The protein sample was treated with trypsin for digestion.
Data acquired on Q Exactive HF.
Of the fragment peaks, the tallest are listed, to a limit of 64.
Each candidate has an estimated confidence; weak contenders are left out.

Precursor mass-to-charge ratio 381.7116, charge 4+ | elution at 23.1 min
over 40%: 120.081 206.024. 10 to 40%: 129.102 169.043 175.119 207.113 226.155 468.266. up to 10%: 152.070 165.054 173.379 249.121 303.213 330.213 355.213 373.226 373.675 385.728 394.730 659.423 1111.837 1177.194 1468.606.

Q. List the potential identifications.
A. KPFESFEDLKKR
Confidence: 99%

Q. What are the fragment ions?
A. 120.081 imm. F | 175.119 y1+ | 226.155 b2+ | 303.213 y2+ | 330.213 y5++ | 355.213 b3-H2O+ | 373.226 b3+ | 385.728 y6-H2O++ | 394.730 y6++ | 468.266 y7++ | 659.423 y5+